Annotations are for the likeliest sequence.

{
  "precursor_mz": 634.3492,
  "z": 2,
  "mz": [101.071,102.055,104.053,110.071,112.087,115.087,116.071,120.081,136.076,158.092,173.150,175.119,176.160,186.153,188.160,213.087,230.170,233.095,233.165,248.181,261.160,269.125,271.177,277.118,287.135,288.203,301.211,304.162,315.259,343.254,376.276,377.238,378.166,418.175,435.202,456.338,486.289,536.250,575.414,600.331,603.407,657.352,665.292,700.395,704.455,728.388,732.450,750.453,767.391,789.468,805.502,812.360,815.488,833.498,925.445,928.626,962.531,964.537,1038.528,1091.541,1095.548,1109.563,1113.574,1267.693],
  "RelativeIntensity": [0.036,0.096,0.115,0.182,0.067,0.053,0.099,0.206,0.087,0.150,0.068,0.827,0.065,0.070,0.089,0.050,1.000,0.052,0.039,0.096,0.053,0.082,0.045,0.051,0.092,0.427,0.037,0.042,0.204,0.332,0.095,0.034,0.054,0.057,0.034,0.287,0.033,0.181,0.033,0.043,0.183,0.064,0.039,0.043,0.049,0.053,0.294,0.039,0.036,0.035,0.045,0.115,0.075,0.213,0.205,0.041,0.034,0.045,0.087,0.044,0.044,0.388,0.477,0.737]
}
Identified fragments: 102.06 [imm E] | 104.05 [imm M] | 112.09 [imm R-NH3] | 120.08 [imm F] | 158.09 [y1-NH3] | 175.12 [y1] | 230.17 [tag ion] | 233.10 [int TM] | 233.17 [int LF-CO] | 261.16 [int LF] | 277.12 [int FE] | 287.14 [y2-NH3] | 304.16 [y2] | 315.26 [a1] | 343.25 [b1] | 378.17 [int FET] | 418.18 [y3-NH3] | 435.20 [y3] | 456.34 [b2] | 536.25 [y4] | 575.41 [a3] | 603.41 [b3] | 665.29 [y5] | 704.46 [a4] | 732.45 [b4] | 805.50 [a5] | 812.36 [y6] | 815.49 [b5-H2O] | 833.50 [b5] | 925.45 [y7] | 964.54 [b6] | 1267.69 [parent]
Candidates:
1. (+229.16)-LLFETMER (0.99)
PTMs: a TMT 6/10/11-plex tag on the N-terminus
Chemical formula: C54[13C]4H95N12[15N]O16S
Calculated monoisotopic mass: 1266.6845 Da
Mass error: -0.5 ppm
Explained intensity: 66%
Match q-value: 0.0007
Protein match: Tetratricopeptide repeat protein 22 (TTC22, Q5TAA0)
Location: 546-553
Protein's organism: Homo sapiens

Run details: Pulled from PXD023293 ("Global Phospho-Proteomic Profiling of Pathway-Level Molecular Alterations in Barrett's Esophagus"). The sample was sourced from Homo sapiens. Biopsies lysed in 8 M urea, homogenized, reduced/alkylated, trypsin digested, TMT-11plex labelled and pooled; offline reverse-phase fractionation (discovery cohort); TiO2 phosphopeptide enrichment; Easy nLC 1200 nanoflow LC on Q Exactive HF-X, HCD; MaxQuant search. Experimental condition: material: esophageal biopsy; multiplexed: Barrett's esophagus, paired adjacent normal and non-Barrett's control biopsies. Enzyme used for proteolysis: trypsin. The peptides were measured on Q Exactive HF-X. These are deconvoluted peaks, so an ion of higher charge, the precursor included, can appear at its 1+ m/z.